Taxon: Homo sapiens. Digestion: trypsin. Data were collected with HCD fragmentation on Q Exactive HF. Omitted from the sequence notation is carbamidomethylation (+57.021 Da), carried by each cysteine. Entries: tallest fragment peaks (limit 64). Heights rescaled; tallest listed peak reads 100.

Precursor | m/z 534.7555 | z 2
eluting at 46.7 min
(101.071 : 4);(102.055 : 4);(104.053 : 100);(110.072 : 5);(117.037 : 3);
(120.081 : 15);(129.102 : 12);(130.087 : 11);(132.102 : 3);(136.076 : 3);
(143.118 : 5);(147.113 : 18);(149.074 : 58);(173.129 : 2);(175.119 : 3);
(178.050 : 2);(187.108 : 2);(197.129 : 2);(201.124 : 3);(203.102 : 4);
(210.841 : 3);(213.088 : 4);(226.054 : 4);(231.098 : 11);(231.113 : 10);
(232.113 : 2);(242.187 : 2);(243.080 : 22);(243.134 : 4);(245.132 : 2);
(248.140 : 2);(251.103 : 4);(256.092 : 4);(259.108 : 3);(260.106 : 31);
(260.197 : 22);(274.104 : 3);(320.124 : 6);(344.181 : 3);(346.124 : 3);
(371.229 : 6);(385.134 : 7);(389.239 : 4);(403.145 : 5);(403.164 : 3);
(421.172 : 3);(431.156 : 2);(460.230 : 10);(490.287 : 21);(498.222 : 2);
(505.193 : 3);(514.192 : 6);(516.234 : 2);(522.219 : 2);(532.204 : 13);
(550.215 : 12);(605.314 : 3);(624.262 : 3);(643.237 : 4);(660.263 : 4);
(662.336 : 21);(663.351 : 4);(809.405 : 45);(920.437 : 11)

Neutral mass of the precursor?
It is 1067.496 Da, since (m/z − 1.00728) × 2 gives that value.

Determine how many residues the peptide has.
9 residues long.

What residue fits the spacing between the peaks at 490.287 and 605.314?
The residue mass of aspartate (D) is 115.027, which matches the gap of 115.027.

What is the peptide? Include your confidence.
- MQFGDTEIK | 99%

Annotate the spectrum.
imm. Q 101.07; imm. E 102.06; imm. M 104.05; imm. F 120.08; y1-H2O 129.10; y1-NH3 130.09; y1 147.11; int. TE-CO 203.10; int. TE-H2O 213.09; int. TE 231.10; a2 232.11; y2-H2O 242.19; b2-NH3 243.08; int. EI 243.13; int. GDT-H2O 256.09; b2 260.11; y2 260.20; int. GDT 274.10; int. FGD 320.12; int. TEI 344.18; int. DTE 346.12; y3-H2O 371.23; y3 389.24; int. GDTE 403.15; int. FGDT 421.17; y8-H2O^2+ 460.23; y4 490.29; y5 605.31; y6 662.34; y7 809.41; y8-NH3 920.44

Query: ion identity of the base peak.
m/z 104.053 = imm. M; the immonium ion of methionine.

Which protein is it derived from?
Heat shock 70 kDa protein 12A (HSPA12A, O43301), residues 646 to 654 (not unique: other genes encoding it, 1).